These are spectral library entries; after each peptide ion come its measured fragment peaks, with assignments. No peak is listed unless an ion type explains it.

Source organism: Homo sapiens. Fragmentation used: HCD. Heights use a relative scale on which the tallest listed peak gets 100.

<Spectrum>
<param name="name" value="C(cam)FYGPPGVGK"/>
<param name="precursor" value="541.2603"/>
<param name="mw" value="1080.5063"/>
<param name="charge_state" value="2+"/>
<mz>84.08 120.08 127.09 129.10 130.09 133.04 136.08 147.11 155.08 186.12 204.13 252.13 277.67 280.11 303.20 308.11 309.16 351.20 360.22 408.22 443.18 457.28 471.17 532.75 554.33 611.35 774.41 921.48</mz>
<ab>9 11 4 14 4 22 28 12 5 4 15 1 2 100 4 29 1 3 2 9 1 13 9 4 34 38 46 5</ab>
<label>"K-NH3 immonium" "F immonium" "int GP-CO" "y1-H2O+" "y1-NH3+" "a1+" "Y immonium" "y1+" "int GP" "y2-H2O+" "y2+" "int GPP" "y6++" "a2+" "y3+" "b2+" "int GPPG" "int PPGV" "y4+" "int PPGVG" "a3+" "y5+" "b3+" "precursor-NH3++" "y6+" "y7+" "y8+" "y9+"</label>
</Spectrum>
Assignment confidence: secure

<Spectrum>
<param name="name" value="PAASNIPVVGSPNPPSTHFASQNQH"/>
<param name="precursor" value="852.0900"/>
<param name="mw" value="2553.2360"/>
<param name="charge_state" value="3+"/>
<mz>110.07 129.10 141.10 156.08 157.10 169.10 169.13 185.09 197.13 212.10 240.13 296.20 327.17 330.14 341.18 353.22 398.18 423.20 424.18 440.25 441.21 484.72 520.25 526.30 537.27 554.29 613.27 651.35 667.31 675.81 684.31 781.36 831.38 902.92 976.50 991.99 992.48 1000.99 1253.57 1350.62 1351.63 1561.72</mz>
<ab>7 4 5 28 4 15 8 8 7 13 28 7 14 7 5 4 5 13 36 8 42 5 4 31 21 90 14 31 17 68 7 29 13 20 5 7 32 100 18 37 38 17</ab>
<label>"H immonium" "int VG-CO" "a2+" "y1+" "int VG" "b2+" "int PV-CO" "int SP" "int PV" "int PN" "b3+" "int PVV" "b4+" "int SQN" "int VGSP" "int PVVG" "y3+" "b5-H2O+" "b5-NH3+" "int PVVGS" "b5+" "y8++" "int PPSTH" "a6+" "b6-NH3+" "b6+" "y5+" "b7+" "y12-NH3++" "y12++" "y6+" "y14++" "y7+" "y17++" "b11-NH3+" "y19-H2O++" "y19-NH3++" "y19++" "y11+" "y12+" "y12+ isotope" "y14+"</label>
</Spectrum>
Assignment confidence: secure